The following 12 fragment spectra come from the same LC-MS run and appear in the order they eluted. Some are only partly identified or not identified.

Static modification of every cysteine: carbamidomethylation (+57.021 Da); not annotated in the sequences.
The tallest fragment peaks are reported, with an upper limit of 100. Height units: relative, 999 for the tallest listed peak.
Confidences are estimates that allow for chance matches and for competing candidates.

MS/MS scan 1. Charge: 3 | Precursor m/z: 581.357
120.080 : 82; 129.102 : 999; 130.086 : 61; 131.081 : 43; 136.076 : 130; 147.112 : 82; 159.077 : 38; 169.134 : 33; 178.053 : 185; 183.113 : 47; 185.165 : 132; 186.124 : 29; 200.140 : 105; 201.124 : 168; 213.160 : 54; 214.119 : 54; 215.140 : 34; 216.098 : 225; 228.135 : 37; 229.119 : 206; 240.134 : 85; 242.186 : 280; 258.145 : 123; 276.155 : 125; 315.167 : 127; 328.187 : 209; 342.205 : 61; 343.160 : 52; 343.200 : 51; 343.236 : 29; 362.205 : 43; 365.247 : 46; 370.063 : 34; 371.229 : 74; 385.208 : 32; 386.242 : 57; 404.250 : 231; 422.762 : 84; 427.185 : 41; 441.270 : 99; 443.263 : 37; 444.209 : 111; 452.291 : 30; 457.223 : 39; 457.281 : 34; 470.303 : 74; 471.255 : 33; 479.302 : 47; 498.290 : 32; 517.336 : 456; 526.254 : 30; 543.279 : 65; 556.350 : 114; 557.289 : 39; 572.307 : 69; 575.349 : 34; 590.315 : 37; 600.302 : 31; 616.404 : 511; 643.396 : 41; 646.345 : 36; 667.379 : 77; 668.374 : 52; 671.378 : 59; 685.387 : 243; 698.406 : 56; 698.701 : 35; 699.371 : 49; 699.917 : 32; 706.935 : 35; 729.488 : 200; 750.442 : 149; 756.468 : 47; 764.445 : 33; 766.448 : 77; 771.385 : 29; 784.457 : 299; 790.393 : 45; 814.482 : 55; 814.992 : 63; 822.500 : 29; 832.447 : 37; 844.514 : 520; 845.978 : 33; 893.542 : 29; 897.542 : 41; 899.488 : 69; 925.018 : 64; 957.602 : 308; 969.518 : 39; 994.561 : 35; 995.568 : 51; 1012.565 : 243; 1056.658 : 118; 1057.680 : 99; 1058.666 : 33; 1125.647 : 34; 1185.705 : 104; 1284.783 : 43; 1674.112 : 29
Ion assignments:
y1 +K: 147.11
y2 +E: 276.16
y3 +K: 404.25
y4 +L: 517.34
y5 +V: 616.40
y6 +I: 729.49
y6^2+: 365.25
y7 +D: 844.51
y7^2+: 422.76
y8 +L: 957.60
y8^2+: 479.30
y9 +V: 1056.66
y10 +E: 1185.71
y11 +V: 1284.78
y12^2+ +N: 699.92
y13^2+ +T: 750.44
y14^2+ +K: 814.48
b2 +LK: 242.19
b3 +T: 343.24
b4 +N: 457.28
b5 +V: 556.35
b6 +E: 685.39
b6^2+: 343.20
b7 +V: 784.46
b8 +L: 897.54
b9 +D: 1012.57
b10 +I: 1125.65
y1-18: 129.10
y1-17: 130.09
y2-18: 258.15
y3-18: 386.24
y8-18^2+: 470.30
b6-18: 667.38
b6-17: 668.37
b7-18: 766.45
b9-18: 994.56
parent-17^3+: 575.35
internal-VL-28: 185.17
internal-NV-28: 186.12
internal-VE-28: 201.12
internal-VL: 213.16
internal-NV: 214.12
internal-TN: 216.10
internal-VE: 229.12
internal-TNV: 315.17
internal-VEV: 328.19
internal-EVL: 342.21
internal-NVE: 343.16
internal-LKE: 371.23
internal-VEVL: 441.27
internal-KTNV: 443.26
internal-TNVE: 444.21
b9-18 M+1: 995.57
Suggested sequence: LKTNVEVLDIVLKEK picked at isotope +1 (confidence 99%)

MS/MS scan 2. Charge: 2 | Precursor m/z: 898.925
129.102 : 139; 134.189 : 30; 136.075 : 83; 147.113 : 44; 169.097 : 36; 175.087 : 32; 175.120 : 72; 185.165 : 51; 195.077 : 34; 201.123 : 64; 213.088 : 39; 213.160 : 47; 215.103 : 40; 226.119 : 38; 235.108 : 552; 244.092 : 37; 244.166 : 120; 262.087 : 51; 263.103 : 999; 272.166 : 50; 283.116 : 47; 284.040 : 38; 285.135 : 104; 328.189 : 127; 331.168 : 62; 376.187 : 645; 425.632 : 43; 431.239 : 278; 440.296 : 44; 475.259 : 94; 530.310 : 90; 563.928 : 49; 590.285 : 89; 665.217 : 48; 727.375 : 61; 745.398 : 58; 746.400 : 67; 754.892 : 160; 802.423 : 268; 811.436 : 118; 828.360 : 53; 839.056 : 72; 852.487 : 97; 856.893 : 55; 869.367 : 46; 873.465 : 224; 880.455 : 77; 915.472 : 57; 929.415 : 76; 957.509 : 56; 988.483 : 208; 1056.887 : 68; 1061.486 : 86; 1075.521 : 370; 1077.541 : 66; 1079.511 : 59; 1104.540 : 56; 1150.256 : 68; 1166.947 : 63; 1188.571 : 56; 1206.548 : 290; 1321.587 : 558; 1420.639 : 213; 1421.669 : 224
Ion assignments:
y1 +K: 147.11
y3 +HF: 431.24
y4 +V: 530.31
y6 +SQ: 745.40
y7 +G: 802.42
y8 +A: 873.47
y9 +D: 988.48
y10 +S: 1075.52
y11 +M: 1206.55
y12 +D: 1321.59
y13 +V: 1420.64
b2 +DF: 263.10
b3 +L: 376.19
b4 +V: 475.26
b5 +D: 590.29
y1-18: 129.10
a2: 235.11
internal-LV-28: 185.17
internal-LV: 213.16
internal-VD: 215.10
internal-DAG: 244.09
internal-HF: 285.14
internal-LVD: 328.19
y6 M+1: 746.40
Suggested sequence: DFLVDMSDAGSQVHFK picked at isotope +1 (confidence 99%)

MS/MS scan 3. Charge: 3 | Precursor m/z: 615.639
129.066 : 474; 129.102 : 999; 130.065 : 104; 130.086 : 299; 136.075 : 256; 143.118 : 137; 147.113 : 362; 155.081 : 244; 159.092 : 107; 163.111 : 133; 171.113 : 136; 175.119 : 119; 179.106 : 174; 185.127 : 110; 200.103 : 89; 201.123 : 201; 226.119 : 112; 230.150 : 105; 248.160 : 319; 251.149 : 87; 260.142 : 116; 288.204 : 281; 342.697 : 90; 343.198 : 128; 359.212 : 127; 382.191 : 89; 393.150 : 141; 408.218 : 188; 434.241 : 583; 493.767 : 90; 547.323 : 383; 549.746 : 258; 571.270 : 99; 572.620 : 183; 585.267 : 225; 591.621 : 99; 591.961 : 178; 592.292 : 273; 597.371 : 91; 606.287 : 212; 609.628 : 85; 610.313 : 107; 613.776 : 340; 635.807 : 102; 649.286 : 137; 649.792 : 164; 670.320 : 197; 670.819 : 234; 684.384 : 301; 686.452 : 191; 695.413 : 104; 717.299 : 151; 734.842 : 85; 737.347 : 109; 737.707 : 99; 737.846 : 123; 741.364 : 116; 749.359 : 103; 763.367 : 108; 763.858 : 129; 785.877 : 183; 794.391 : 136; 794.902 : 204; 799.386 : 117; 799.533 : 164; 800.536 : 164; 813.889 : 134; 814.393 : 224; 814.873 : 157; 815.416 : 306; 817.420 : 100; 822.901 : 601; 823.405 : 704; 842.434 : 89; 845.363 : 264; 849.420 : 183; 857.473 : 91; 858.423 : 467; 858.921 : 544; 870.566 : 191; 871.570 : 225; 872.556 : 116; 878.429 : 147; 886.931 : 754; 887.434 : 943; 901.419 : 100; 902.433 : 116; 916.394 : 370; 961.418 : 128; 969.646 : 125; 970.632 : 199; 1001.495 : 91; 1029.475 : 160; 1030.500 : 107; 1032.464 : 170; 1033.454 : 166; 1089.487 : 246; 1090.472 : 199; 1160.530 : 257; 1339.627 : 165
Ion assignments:
y1 +K: 147.11
y2 +T: 248.16
y3 +W: 434.24
y4 +L: 547.32
y5 +H: 684.38
y5^2+: 342.70
y6 +M: 815.42
y6^2+: 408.22
y12^2+: 794.39
y13^2+ +G: 822.90
y14^2+ +A: 858.42
y14^3+: 572.62
y15^2+ +G: 886.93
y15^3+: 591.62
b2 +AG: 129.07
b3 +A: 200.10
b9: 916.39
b10 +I: 1029.48
b11 +M: 1160.53
b12^2+ +H: 649.29
y1-18: 129.10
y1-17: 130.09
y2-18: 230.15
y9-17^2+: 571.27
y12-17^2+: 785.88
y13-18^2+: 813.89
y13-17^2+: 814.39
y14-18^2+: 849.42
y15-17^2+: 878.43
parent-17^3+: 609.63
internal-IMH: 382.19
Imm-W: 159.09
y5^2+ M+1: 343.20
y15^3+ M+1: 591.96
y15^3+ M+2: 592.29
b12^2+ M+1: 649.79
y13^2+ M+1: 823.41
y14^2+ M+1: 858.92
y15^2+ M+1: 887.43
Suggested sequence: AGAGCIRDDIMHLWTK picked at isotope +1 (confidence 99%)

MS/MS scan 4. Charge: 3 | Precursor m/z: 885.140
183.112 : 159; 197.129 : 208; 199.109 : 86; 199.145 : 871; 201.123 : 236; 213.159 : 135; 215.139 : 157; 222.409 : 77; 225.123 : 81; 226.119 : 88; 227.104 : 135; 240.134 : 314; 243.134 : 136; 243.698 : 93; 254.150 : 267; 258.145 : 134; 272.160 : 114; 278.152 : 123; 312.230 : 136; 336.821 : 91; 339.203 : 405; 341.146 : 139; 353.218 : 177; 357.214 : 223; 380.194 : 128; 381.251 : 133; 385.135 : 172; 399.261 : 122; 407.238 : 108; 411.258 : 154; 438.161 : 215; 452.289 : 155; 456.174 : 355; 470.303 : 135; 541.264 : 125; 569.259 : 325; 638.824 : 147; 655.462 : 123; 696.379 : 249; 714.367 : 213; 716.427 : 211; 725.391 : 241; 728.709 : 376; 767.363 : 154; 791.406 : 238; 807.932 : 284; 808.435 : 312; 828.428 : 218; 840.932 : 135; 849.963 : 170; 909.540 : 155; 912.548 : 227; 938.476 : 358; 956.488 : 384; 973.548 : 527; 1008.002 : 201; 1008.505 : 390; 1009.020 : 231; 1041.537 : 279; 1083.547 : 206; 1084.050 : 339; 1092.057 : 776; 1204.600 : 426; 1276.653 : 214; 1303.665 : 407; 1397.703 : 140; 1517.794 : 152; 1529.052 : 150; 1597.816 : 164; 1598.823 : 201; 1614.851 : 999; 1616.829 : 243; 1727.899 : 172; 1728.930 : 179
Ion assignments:
y7: 828.43
y9 +NV: 1041.54
y10 +Y: 1204.60
y11 +V: 1303.67
y13 +TI: 1517.79
y14 +P: 1614.85
y14^2+: 807.93
y18^2+: 1008.00
y20^2+ +PA: 1092.06
b2 +VV: 199.15
b3 +I: 312.23
b4 +S: 399.26
b5 +A: 470.30
y6-18: 696.38
y14-17: 1597.82
y20-17^2+: 1083.55
b4-18: 381.25
b5-18: 452.29
internal-PAG: 226.12
internal-APA: 240.13
internal-ISA-18: 254.15
internal-ISA: 272.16
internal-PAGN(deam): 341.15
internal-PTIV: 411.26
internal-PAGN(deam)D: 456.17
internal-PAGN(deam)DL: 569.26
y14^2+ M+1: 808.44
y18^2+ M+1: 1008.51
y20-17^2+ M+1: 1084.05
y14-17 M+1: 1598.82
Suggested sequence: VVISAPAGN(deam)DLPTIVYNVNHDTLTK picked at isotope +1 (confidence 90%)

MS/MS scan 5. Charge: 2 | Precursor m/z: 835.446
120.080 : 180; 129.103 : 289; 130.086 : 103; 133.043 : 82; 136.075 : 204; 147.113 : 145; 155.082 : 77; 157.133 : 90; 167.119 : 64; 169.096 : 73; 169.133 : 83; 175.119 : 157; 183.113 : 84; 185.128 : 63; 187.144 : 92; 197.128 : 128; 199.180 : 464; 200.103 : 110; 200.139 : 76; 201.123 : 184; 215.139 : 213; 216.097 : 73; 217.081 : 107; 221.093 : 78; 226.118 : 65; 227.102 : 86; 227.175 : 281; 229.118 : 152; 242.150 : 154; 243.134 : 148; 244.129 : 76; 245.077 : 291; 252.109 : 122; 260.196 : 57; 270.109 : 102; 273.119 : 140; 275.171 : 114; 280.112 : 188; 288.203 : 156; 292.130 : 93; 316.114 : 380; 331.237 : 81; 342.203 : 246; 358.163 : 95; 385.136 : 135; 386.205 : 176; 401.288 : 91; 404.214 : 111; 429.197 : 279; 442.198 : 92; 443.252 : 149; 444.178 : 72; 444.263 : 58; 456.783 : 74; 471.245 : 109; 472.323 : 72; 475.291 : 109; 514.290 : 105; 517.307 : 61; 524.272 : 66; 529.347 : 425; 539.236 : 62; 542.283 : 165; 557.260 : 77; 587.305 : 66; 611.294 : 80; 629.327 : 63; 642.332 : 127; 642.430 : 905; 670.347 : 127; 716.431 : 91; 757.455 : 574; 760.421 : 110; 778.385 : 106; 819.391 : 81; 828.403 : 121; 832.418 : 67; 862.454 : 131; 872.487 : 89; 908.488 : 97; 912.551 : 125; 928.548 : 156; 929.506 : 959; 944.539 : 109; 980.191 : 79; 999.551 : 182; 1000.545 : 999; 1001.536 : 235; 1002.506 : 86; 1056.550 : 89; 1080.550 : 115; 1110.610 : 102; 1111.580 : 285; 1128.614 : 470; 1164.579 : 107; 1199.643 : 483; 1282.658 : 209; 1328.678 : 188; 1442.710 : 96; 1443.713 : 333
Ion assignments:
y1 +R: 175.12
y2 +L: 288.20
y3 +L: 401.29
y4 +A: 472.32
y5 +G: 529.35
y6 +I: 642.43
y7 +N(deam): 757.46
y8 +D: 872.49
y9 +G: 929.51
y10 +A: 1000.55
y11 +Q: 1128.61
y12 +A: 1199.64
y13 +E: 1328.68
y14 +D: 1443.71
b2 +LL: 227.18
b3 +D: 342.20
b4 +E: 471.25
b5 +A: 542.28
b6 +Q: 670.35
y11-18: 1110.61
y11-17: 1111.58
b5-18: 524.27
a2: 199.18
a4: 443.25
a5: 514.29
internal-AL-28: 157.13
internal-AL: 185.13
internal-AQ: 200.10
internal-LD-28: 201.12
internal-DE-28: 217.08
internal-LD: 229.12
internal-IGA: 242.15
internal-DE: 245.08
internal-DEA: 316.11
internal-LDE: 358.16
internal-LDEA: 429.20
Suggested sequence: LLDEAQAGDN(deam)IGALLR (confidence 99%)

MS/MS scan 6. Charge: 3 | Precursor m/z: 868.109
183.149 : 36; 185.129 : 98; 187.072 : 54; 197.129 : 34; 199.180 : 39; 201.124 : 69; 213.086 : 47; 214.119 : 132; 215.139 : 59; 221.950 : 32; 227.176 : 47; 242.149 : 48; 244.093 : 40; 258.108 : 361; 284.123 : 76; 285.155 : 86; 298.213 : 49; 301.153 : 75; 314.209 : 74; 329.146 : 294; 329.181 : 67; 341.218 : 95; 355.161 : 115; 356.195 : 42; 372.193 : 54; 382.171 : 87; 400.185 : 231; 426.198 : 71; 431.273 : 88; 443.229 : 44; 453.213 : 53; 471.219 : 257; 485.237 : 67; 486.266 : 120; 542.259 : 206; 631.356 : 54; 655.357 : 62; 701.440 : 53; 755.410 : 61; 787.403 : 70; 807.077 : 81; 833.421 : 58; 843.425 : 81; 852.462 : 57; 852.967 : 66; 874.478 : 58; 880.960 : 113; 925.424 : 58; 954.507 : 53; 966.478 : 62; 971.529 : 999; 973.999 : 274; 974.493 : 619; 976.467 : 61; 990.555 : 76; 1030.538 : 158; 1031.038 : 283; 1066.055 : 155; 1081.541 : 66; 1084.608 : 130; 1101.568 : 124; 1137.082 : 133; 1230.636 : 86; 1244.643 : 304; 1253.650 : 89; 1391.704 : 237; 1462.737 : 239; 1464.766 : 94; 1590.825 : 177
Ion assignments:
y3 +QRK: 431.27
y5 +AE: 631.36
y8 +GSV: 874.48
y9 +P: 971.53
y9^2+: 486.27
y10 +I: 1084.61
y11 +C: 1244.64
y12 +F: 1391.70
y13 +A: 1462.74
y14 +Q: 1590.83
y15^2+ +L: 852.46
y16^2+ +G: 880.96
y18^2+ +GE: 974.00
y19^2+ +I: 1030.54
y20^2+ +A: 1066.06
y21^2+ +A: 1101.57
y22^2+ +A: 1137.08
b3 +AAD: 258.11
b4 +A: 329.15
b5 +A: 400.19
b6 +A: 471.22
b7 +A: 542.26
y9-17: 954.51
y14-17^2+: 787.40
b5-18: 382.17
b6-18: 453.21
a4: 301.15
a6: 443.23
internal-AI: 185.13
internal-AD: 187.07
internal-AAA: 214.12
internal-LQ: 242.15
internal-GEG: 244.09
internal-AAAA: 285.16
y15^2+ M+1: 852.97
y18^2+ M+1: 974.49
y19^2+ M+1: 1031.04
Suggested sequence: AADAAAAIGEGLQAFCIPGSVAEQRK picked at isotope +1 (confidence 99%)

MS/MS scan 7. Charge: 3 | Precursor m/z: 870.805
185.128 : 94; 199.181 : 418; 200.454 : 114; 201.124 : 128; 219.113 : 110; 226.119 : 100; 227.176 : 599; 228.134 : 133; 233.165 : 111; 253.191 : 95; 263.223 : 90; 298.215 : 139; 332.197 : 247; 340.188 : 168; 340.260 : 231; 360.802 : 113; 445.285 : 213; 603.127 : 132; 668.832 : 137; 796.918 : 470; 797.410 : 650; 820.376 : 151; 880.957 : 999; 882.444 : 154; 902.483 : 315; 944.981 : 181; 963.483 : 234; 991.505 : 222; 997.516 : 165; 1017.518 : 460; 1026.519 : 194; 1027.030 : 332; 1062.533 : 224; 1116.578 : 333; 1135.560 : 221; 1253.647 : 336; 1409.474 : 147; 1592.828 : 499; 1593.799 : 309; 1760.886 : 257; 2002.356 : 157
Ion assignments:
y7: 902.48
y8 +D: 1017.52
y9 +V: 1116.58
y10 +H: 1253.65
y13 +PEL: 1592.83
y13^2+: 796.92
y15 +PA: 1760.89
y15^2+: 880.96
y18^2+ +AGY: 1026.52
y20^2+ +FA: 1135.56
b2 +IL: 227.18
b3 +L: 340.26
a2: 199.18
internal-FA: 219.11
internal-NL: 228.13
internal-LFA: 332.20
internal-PEL: 340.19
Suggested sequence: ILLFAAGYPAPELHVDSNLIHYR picked at isotope +1 (confidence 90%)

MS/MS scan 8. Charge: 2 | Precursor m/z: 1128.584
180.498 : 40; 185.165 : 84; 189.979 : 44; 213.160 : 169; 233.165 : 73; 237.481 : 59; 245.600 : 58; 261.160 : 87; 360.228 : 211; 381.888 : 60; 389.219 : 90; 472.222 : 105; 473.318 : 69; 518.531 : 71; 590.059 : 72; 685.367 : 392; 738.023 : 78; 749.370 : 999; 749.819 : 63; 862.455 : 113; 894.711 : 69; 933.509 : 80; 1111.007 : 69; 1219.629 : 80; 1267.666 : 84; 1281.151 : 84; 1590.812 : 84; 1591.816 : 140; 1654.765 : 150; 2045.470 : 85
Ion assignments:
y6: 749.37
y7 +I: 862.46
b2 +VL: 213.16
b3 +F: 360.23
b4 +L: 473.32
y6-64: 685.37
a2: 185.17
internal-LF-28: 233.17
internal-LF: 261.16
internal-FLQ: 389.22
Suggested sequence: VLFLQGGASSQFSAIPMNLM(ox)K picked at isotope +1 (confidence 45%) / VLFLQGGASSQFSAIPM(ox)NLMK picked at isotope +1 (confidence 40%)
The doubt is over which residue is modified.

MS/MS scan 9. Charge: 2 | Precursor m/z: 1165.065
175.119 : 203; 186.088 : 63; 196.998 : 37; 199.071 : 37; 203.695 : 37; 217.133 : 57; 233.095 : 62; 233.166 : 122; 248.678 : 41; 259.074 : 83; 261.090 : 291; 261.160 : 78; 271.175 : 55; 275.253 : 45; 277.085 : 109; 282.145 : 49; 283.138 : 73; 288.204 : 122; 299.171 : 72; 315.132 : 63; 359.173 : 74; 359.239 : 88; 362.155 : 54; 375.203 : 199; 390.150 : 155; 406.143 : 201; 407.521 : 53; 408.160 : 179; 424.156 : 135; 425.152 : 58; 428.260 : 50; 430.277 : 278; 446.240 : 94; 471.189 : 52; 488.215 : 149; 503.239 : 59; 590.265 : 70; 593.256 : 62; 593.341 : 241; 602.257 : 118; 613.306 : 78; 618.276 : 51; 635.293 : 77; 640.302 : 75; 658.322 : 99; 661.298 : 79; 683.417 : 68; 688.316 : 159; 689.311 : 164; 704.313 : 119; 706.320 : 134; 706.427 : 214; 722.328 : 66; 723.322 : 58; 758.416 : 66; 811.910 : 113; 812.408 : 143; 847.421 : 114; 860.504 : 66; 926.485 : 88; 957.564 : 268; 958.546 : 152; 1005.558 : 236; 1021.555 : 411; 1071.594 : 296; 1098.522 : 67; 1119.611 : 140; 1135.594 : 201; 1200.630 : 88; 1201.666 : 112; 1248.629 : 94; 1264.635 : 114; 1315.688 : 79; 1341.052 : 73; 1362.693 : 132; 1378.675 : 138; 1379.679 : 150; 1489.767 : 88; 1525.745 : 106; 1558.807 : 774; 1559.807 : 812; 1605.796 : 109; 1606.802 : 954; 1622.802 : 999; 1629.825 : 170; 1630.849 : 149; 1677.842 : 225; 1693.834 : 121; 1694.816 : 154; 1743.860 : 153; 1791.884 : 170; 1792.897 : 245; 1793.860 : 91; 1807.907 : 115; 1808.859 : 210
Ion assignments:
y1 +R: 175.12
y2 +I: 288.20
y3 +A: 359.24
y4 +A: 430.28
y5 +Y: 593.34
y6 +L: 706.43
y9 +PAM(ox): 1021.56
y10 +N: 1135.59
y11 +E: 1264.64
y12 +N: 1378.68
y13 +F: 1525.75
y14 +P: 1622.80
y14^2+: 811.91
y15 +A: 1693.83
y15^2+: 847.42
b2 +EM: 261.09
b3 +F: 408.16
b5 +LN: 635.29
b6 +A: 706.32
y2-17: 271.18
y8-64: 860.50
y10-64: 1071.59
y11-64: 1200.63
y14-64: 1558.81
y14-17: 1605.80
b3-18: 390.15
b4-18: 503.24
b6-18: 688.32
a2: 233.10
internal-NAP: 283.14
internal-LNA: 299.17
internal-PFN: 359.17
internal-FLN: 375.20
internal-FLNA: 446.24
internal-PFNE: 488.22
internal-PFNEN: 602.26
y14^2+ M+1: 812.41
y12 M+1: 1379.68
y14-64 M+1: 1559.81
y14-17 M+1: 1606.80
Suggested sequence: EMFLNAPFNENPAM(ox)LYAAIR picked at isotope +1 (confidence 90%) / EMFLNAPFNENP(ox)AMLYAAIR picked at isotope +1 (confidence 5%)
The doubt is over which residue is modified.

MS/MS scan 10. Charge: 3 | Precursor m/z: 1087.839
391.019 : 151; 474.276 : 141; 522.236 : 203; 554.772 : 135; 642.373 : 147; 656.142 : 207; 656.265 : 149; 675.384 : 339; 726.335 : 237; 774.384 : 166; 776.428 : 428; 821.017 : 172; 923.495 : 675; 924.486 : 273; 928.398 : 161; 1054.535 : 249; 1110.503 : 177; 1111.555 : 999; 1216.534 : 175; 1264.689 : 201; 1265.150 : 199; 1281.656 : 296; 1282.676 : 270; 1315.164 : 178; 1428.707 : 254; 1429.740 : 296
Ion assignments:
y6: 675.38
y7 +T: 776.43
y8 +F: 923.50
y9 +M: 1054.54
y10 +G: 1111.56
y12 +GL: 1281.66
y13 +F: 1428.71
b6-18: 522.24
b11-17: 1110.50
Suggested sequence: EGQGPAWSNSLFEDNAEFGLGMFTGQTTLR picked at isotope +1 (confidence 45%) / EGQGPAWSN(deam)SLFEDNAEFGLGMFTGQTTLR (confidence 5%)
A deamidated peptide is hard to tell from a heavier isotope of the unmodified one.

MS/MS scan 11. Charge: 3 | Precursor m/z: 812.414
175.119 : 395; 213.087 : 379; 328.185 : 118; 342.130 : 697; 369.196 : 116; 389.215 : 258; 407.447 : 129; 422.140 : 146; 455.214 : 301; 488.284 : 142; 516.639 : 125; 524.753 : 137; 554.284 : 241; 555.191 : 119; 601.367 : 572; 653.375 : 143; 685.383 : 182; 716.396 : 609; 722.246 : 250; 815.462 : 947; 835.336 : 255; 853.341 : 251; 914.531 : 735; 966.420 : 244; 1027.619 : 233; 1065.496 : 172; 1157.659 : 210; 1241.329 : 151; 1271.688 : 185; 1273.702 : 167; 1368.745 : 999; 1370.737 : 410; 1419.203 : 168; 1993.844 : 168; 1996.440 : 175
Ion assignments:
y1 +R: 175.12
y3 +VD: 389.22
y4 +V: 488.28
y5 +L: 601.37
y6 +D: 716.40
y7 +V: 815.46
y8 +V: 914.53
y9 +L: 1027.62
y11 +DE: 1271.69
y12 +P: 1368.75
b7: 853.34
b8 +L: 966.42
b9 +V: 1065.50
b3-18: 422.14
b6-18: 722.25
b7-18: 835.34
internal-PD: 213.09
internal-VDL: 328.19
internal-PDE: 342.13
internal-PDEL: 455.21
internal-PDELV: 554.28
Suggested sequence: EYM(ox)DQGLLVPDELVVDLVVDR picked at isotope +2 (confidence 99%)

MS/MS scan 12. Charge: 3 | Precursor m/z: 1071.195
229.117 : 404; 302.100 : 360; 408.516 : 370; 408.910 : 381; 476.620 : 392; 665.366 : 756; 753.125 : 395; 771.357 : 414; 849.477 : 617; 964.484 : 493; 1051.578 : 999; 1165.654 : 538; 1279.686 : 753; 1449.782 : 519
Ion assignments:
y5: 665.37
y7 +AL: 849.48
y9 +TT: 1051.58
y11 +DI: 1279.69
b2 +ID: 229.12
b8: 771.36
internal-DAD: 302.10
Suggested sequence: IDADVEGALKEDSEEDLTDITTALTELFR picked at isotope +2 (confidence 60%)

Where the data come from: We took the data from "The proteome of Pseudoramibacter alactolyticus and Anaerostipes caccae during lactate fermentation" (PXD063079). Species listed for the study: Anaerostipes caccae and Pseudoramibacter alactolyticus. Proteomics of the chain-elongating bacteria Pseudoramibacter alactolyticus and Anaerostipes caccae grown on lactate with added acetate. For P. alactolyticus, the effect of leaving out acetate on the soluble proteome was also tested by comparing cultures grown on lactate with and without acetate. Sample details: material: cells; time: mid-exponential phase. Enzyme: trypsin. Recorded with HCD fragmentation (instrument: Q Exactive).